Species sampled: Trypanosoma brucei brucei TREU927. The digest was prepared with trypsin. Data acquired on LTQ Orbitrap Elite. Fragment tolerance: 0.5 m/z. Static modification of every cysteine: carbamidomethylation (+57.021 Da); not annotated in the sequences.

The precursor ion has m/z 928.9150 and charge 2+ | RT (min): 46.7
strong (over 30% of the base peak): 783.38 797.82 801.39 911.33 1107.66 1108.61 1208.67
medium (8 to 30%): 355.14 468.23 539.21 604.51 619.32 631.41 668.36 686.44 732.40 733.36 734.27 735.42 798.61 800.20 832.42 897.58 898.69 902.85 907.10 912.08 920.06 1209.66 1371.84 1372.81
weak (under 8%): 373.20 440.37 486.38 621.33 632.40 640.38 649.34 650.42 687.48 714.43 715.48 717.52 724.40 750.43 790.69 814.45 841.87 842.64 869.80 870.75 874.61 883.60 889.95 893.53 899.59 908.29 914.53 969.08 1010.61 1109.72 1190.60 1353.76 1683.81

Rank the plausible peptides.
#1 EENLYTPIYDFCHR (99%)

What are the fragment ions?
b3-H2O = 355.14; b3 = 373.20; b4-H2O = 468.23; b4 = 486.38; y4 = 619.32; a5 = 621.33; b5-H2O = 631.41; b5 = 649.34; y10^2 = 686.44; y5-NH3 = 717.52; b6-H2O = 732.40; y5 = 734.27; b6 = 750.43; y12^2 = 800.20; y6 = 897.58; precursor-H2O^2 = 920.06; y7 = 1010.61; y8 = 1107.66; y8 M+1 = 1108.61; y9-H2O = 1190.60; y9 = 1208.67; y9 M+1 = 1209.66; y10-H2O = 1353.76; y10 = 1371.84

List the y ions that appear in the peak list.
y4, y5, y6, y7, y8, y9, y10 and y12.